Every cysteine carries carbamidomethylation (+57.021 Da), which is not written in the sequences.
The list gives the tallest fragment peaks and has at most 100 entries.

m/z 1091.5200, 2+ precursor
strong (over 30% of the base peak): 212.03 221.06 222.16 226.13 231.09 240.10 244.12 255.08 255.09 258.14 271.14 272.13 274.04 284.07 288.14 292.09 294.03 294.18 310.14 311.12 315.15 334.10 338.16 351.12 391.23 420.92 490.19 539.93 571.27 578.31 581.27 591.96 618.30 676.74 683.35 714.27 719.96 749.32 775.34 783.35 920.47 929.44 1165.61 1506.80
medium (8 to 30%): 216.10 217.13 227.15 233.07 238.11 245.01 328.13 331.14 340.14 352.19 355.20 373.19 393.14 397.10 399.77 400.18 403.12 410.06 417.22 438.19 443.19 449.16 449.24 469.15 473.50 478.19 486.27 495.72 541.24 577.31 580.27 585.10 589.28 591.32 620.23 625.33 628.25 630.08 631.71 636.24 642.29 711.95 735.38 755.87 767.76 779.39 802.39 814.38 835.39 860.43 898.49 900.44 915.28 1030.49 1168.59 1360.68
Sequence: AQAMETNGTLPFWASGEPFK
Probability: 0.90
Formula: C99H144N24O30S | Calculated monoisotopic mass: 2181.0201 Da | Error: +2.5 ppm
Fragment ions: 294.18 y2 +FK; 391.23 y3 +P; 577.31 y5 +GE; 735.38 y7 +AS; 271.14 b3 +AQA

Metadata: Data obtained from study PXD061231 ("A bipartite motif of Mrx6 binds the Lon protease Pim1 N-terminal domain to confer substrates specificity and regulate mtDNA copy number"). The sample is from Saccharomyces cerevisiae. Sample details: material: mitochondria. Enzymatic digestion was performed using trypsin. Instrument of acquisition: impact II. Peaks come from MaxQuant's processed lists, in which most multiply charged fragments are given as 1+.